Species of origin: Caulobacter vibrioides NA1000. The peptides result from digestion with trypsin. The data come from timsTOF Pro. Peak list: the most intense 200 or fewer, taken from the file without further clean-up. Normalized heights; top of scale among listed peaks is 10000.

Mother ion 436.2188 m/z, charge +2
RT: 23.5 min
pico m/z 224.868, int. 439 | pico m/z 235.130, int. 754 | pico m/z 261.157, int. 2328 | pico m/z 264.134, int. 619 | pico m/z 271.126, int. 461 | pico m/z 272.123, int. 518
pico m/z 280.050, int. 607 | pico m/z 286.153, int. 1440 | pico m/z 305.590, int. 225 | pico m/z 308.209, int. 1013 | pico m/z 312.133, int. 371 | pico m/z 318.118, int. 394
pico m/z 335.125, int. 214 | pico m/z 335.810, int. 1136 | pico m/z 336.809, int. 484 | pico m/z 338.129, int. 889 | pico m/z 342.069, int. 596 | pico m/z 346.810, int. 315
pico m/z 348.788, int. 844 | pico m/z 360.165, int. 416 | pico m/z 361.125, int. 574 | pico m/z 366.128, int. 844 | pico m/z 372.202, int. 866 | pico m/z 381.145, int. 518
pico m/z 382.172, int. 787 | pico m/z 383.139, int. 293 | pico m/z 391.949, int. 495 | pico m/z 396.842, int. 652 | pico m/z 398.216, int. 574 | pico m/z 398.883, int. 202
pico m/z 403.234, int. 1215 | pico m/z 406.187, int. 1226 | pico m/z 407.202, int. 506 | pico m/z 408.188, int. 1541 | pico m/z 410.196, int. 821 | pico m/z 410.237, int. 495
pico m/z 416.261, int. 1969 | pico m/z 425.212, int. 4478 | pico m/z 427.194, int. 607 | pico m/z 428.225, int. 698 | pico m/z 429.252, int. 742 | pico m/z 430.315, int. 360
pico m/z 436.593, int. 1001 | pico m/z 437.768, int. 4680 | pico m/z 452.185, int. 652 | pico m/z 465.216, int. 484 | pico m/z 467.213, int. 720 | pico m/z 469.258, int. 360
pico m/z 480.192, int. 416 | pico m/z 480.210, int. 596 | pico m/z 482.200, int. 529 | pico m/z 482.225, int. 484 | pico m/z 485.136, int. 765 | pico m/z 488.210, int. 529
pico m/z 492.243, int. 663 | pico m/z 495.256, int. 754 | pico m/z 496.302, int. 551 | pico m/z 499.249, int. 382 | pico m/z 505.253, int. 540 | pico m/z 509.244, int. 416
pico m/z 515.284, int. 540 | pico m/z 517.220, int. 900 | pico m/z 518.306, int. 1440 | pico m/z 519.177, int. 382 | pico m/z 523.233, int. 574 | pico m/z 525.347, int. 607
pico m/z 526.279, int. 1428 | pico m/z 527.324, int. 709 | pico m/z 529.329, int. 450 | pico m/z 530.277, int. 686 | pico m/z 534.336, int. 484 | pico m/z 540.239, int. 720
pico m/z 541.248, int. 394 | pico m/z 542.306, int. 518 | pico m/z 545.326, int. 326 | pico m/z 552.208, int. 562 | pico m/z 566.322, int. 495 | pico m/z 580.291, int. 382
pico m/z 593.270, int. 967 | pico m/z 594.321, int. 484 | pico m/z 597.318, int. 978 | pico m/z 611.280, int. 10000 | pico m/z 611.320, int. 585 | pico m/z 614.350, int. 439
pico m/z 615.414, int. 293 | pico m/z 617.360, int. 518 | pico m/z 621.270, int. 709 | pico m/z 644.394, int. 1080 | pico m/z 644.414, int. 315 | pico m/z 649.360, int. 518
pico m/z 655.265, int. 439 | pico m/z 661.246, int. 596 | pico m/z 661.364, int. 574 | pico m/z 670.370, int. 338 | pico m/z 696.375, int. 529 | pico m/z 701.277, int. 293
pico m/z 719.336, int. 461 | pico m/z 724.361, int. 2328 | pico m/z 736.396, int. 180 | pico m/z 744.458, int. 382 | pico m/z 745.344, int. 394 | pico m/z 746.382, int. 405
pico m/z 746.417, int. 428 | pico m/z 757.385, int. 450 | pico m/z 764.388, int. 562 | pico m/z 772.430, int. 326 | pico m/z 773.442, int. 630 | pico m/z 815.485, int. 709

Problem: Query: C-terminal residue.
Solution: Arginine, i.e. R.

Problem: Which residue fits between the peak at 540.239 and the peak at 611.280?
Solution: They sit 71.041 apart, and that matches alanine (A) (residue mass 71.037).

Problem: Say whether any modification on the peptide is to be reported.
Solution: No reportable modification.

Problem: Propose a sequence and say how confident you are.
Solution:
  FIADYSR - 90%

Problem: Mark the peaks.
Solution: {"261.157": "b2", "366.128": "internal DYS", "407.202": "y3-H2O", "408.188": "y3-NH3", "425.212": "y3", "540.239": "y4", "593.270": "y5-H2O", "611.280": "y5", "724.361": "y6"}

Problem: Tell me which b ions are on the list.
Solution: b2.

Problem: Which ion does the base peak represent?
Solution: The ion observed at m/z 611.280 is y5. It represents the last 5 residues (ADYSR), charge 1+.

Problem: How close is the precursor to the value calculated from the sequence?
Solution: The error is -0.6 ppm relative to the theoretical m/z of 436.2191.

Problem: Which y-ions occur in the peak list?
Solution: y3, y4, y5 and y6.